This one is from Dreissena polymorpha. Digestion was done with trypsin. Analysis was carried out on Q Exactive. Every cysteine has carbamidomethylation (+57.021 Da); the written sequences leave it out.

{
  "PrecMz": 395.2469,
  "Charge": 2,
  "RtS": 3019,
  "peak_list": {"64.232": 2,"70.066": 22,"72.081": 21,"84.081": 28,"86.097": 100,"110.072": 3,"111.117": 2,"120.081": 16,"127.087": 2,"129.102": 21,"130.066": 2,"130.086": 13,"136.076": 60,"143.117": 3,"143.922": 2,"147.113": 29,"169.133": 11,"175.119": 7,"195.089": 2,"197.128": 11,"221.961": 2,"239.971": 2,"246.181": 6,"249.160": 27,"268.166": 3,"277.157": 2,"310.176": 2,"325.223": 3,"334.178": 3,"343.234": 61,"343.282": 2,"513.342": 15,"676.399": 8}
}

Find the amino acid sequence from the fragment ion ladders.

Precursor: m/z 395.2469; charge: 2+; neutral mass: 788.479 Da.

For the y series, read from the C-terminus and start from water plus a proton (19.018):
y1 147.113: +128.095 = K
y2 246.181: +99.068 = V
y3 343.234: +97.053 = P
y5 513.342: +170.108 = tentatively A + V, or G + L/I, order unknown
y6 676.399: +163.057 = Y
Gap between the last y ion and the whole peptide (MH+): 113.09 = L/I

b fragments, read from the N-terminus, starting with one proton (1.007):
b2 277.157: +276.150 = tentatively L/I + Y, order unknown
b3 334.178: +57.021 = G

b 334.178 plus y 343.234 differs from the neutral mass plus two protons by 113.08 = L/I

The spectrum is assigned to LYGIPVK, calculated mass 788.480 Da. Note that the steps do not separate L from I.

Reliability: 0.99
Peak labels:
- 147.113: y1
- 246.181: y2
- 343.234: y3
- 513.342: y5
- 676.399: y6
- 277.157: b2
- 334.178: b3
- 129.102: y1-H2O
- 130.086: y1-NH3
- 325.223: y3-H2O
- 249.160: a2
- 169.133: internal-PV-CO
- 197.128: internal-PV
- 268.166: internal-GIP
- 70.066: imm P
- 72.081: imm V
- 84.081: imm K-NH3
- 86.097: imm L/I
- 136.076: imm Y